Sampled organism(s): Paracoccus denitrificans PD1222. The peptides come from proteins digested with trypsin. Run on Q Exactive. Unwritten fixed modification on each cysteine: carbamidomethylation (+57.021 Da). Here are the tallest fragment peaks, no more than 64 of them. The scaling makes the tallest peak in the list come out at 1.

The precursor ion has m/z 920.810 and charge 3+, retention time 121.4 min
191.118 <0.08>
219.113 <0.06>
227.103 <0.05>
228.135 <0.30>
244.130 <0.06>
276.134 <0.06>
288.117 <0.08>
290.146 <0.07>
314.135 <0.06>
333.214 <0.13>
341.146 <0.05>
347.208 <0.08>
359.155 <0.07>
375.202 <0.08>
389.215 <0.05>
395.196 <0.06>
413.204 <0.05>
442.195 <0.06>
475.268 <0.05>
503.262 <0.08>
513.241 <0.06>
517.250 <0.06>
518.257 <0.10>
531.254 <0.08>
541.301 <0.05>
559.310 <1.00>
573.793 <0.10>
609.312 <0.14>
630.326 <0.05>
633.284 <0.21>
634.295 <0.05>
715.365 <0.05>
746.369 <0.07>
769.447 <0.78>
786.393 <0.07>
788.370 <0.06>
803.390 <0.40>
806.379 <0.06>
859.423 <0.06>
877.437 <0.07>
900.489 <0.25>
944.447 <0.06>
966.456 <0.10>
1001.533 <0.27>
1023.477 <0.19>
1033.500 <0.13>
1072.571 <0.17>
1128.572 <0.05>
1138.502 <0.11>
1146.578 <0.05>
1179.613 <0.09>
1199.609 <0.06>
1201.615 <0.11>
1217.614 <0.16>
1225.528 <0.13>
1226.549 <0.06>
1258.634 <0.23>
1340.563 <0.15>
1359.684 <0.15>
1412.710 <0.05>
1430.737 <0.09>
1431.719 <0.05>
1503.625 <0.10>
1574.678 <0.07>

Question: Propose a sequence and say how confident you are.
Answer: GVAFGADSGTVALALATGEATMPIPESVK
Certainty: high
Could also be: nothing close

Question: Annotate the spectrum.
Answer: {"int(AF-CO)": 191.12, "int(AF)": 219.11, "int(PE)": 227.10, "b3": 228.14, "int(AFG)": 276.13, "int(TGE)": 288.12, "int(PES)": 314.14, "y3": 333.21, "a4": 347.21, "int(ATGE)": 359.16, "b4": 375.20, "int(PESV)": 413.20, "a6": 475.27, "b6": 503.26, "y5-H2O": 541.30, "y5": 559.31, "y7": 769.45, "y8": 900.49, "b11-H2O": 944.45, "y9": 1001.53, "b12": 1033.50, "y10": 1072.57, "b13-H2O": 1128.57, "b13": 1146.58, "b14-H2O": 1199.61, "y11": 1201.62, "b14": 1217.61, "y12": 1258.63, "y13": 1359.68, "y14-H2O": 1412.71}

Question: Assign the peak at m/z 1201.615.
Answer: You are looking at y11 at m/z 1201.615, which corresponds to the last 11 residues (EATMPIPESVK), charge 1+.

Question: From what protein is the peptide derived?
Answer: Aconitase (Pden_4567, A1BAT6), residues 544 to 572.

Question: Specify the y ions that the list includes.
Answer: y3, y5, y7, y8, y9, y10, y11, y12 and y13.